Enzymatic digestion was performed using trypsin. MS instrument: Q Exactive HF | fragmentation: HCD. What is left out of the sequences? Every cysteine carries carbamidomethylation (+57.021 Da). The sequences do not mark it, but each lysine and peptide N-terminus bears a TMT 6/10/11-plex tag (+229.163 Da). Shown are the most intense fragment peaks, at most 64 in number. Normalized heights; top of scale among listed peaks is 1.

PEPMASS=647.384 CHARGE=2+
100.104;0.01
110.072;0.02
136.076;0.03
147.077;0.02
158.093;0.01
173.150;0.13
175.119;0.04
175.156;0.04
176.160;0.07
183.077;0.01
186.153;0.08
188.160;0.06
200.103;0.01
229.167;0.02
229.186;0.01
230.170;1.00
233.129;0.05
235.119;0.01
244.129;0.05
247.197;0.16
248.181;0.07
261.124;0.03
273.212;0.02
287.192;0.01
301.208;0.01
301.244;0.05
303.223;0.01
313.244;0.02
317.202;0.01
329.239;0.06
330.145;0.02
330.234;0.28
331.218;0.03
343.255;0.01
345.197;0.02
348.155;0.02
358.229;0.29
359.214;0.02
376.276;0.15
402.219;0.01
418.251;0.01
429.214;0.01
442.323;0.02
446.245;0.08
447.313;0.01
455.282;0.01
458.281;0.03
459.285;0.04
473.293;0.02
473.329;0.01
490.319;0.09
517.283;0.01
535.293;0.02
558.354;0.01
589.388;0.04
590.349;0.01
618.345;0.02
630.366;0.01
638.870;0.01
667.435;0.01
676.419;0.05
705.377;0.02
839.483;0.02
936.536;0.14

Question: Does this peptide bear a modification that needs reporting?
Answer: The answer is no.

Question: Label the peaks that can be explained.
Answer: 376.276 is y1 | 490.319 is y2 | 589.388 is y3 | 676.419 is y4 | 839.483 is y5 | 936.536 is y6 | 358.229 is b1 | 455.282 is b2 | 618.345 is b3 | 705.377 is b4 | 473.293 is y2-NH3 | 330.234 is a1 | 590.349 is a3 | 638.870 is prec-NH3++ | 330.145 is PYS-H2O internal | 348.155 is PYS internal | 136.076 is imm. Y | 230.170 is whole tag

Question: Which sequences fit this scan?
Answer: {"QPYSVNK": "99%"}

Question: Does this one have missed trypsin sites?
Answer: No missed sites.